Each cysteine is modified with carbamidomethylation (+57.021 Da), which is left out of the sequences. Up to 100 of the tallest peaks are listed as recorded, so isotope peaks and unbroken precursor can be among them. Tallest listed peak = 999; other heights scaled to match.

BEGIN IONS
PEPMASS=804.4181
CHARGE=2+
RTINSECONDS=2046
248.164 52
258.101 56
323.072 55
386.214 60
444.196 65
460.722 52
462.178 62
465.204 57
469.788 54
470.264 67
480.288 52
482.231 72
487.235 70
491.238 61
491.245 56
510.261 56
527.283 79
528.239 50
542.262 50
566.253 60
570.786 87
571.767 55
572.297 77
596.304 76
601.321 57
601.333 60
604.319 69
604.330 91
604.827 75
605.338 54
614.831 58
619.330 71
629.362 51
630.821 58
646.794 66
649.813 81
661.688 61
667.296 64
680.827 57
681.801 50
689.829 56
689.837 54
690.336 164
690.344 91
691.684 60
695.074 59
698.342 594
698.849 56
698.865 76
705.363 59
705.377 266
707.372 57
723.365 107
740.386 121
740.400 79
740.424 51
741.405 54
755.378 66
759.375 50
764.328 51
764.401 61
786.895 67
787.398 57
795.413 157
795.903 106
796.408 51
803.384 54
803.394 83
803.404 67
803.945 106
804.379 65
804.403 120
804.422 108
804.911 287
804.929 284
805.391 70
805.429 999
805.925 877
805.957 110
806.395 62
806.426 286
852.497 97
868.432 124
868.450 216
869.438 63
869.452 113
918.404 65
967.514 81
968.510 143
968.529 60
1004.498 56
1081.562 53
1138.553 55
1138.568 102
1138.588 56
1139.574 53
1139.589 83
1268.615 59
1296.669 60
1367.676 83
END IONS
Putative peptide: VLQEGNVYTIQDTK
Estimated probability: 0.99
Alternative assignments: none
Protein match: Metanogen output domain-containing protein (NEF87_004519, A0ABY6HXH9)
Organism: Candidatus Lokiarchaeum
Precursor neutral mass: 1606.822 Da
Marked peaks:
| m/z | ion |
|---|---|
| 248.164 | y2 |
| 491.245 | y4 |
| 604.330 | y5 |
| 705.377 | y6 |
| 868.450 | y7 |
| 967.514 | y8 |
| 1081.562 | y9 |
| 1138.568 | y10 |
| 698.342 | y12^2+ |
| 470.264 | b4 |
| 527.283 | b5 |
| 740.400 | b7 |
| 1004.498 | b9 |
| 689.829 | y12-17^2+ |
| 510.261 | b5-17 |
| 723.365 | b7-17 |
| 795.413 | precursor-18^2+ |
| 795.903 | precursor-17^2+ |
| 804.422 | precursor^2+ |
| 605.338 | y5 M+1 |
| 698.849 | y12^2+ M+1 |
| 741.405 | b7 M+1 |
| 796.408 | precursor-17^2+ M+1 |
| 869.452 | y7 M+1 |
| 1139.574 | y10 M+1 |

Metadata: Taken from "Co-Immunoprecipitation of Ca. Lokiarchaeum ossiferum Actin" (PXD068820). The origin of the sample is Candidatus Lokiarchaeum ossiferum. Conditions of this sample: material: formaldehyde-crosslinked cell lysate; treatment: anti-Lokiactin antibody pull-down; extract: immunoprecipitation, on-bead digest. Cleaved with trypsin. The measurements were made on timsTOF HT.